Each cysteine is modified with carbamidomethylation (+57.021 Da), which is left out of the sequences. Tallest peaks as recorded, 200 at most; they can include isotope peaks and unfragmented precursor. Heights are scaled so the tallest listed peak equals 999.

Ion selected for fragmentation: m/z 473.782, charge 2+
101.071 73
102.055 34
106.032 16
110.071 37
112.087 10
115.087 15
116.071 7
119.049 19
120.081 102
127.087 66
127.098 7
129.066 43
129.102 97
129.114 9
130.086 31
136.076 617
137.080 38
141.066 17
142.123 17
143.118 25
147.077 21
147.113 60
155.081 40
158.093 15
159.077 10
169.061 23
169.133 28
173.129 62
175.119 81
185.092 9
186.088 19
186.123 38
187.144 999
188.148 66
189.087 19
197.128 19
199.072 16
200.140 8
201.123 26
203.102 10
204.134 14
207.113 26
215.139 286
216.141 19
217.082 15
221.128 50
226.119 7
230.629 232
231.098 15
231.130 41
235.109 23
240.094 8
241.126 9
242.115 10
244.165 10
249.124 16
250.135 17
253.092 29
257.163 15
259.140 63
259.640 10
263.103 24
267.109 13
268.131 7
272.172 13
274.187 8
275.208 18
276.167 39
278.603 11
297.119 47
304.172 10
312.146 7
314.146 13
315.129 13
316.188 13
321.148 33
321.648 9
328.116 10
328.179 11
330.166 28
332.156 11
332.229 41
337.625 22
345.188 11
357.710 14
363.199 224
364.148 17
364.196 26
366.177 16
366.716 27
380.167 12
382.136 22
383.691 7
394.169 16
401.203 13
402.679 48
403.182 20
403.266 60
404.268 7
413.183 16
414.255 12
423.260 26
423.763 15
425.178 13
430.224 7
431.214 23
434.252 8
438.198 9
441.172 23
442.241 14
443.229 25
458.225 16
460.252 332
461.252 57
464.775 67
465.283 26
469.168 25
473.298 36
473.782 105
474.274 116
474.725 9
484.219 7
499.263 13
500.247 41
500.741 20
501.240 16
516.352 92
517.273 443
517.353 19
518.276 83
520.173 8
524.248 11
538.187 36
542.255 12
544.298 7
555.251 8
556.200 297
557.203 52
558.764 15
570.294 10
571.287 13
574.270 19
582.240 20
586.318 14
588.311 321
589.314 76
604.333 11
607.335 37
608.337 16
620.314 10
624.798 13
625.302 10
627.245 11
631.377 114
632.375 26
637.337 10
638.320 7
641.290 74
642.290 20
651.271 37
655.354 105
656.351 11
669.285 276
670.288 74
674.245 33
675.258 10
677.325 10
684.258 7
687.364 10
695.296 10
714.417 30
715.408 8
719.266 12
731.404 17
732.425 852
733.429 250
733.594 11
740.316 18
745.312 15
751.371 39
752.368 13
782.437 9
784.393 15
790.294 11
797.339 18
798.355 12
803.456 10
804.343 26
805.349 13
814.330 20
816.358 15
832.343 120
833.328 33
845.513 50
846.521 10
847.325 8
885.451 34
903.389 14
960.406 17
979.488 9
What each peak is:
* 147.113 = y1
* 275.208 = y2
* 332.229 = y3
* 403.266 = y4
* 516.352 = y5
* 631.377 = y6
* 732.425 = y7
* 366.716 = y7^2
* 845.513 = y8
* 423.260 = y8^2
* 215.139 = b2
* 316.188 = b3
* 431.214 = b4
* 544.298 = b5
* 129.102 = y1-18
* 130.086 = y1-17
* 714.417 = y7-18
* 357.710 = y7-18^2
* 414.255 = y8-18^2
* 197.128 = b2-18
* 782.437 = b8-18
* 187.144 = a2
* 464.775 = precursor-18^2
* 473.782 = precursor^2
* 257.163 = internal AGK
* 330.166 = internal LTD
* 401.203 = internal TDLA
* 188.148 = a2 13C
* 216.141 = b2 13C
* 404.268 = y4 13C
* 423.763 = y8^2 13C
* 517.353 = y5 13C
* 733.429 = y7 13C
* 846.521 = y8 13C
Sequence: TLTDLAGKK (99%)
Mods: none; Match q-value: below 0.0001
Probable co-eluting peptide: SSEHDIYAGPSTR (3+, m/z 473.89): y1 175.119, y2 276.167, y3 363.199, b4 441.172, y4 460.252, y5 517.273, b5 556.200, y6 588.311, b6 669.285, y7 751.371, b7 832.343, b8 903.389, b9 960.406, y9 979.488

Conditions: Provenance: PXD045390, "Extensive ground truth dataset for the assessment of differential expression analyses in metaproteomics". Peptides were generated by digestion with trypsin. Run on Orbitrap Exploris 480, fragmented with HCD.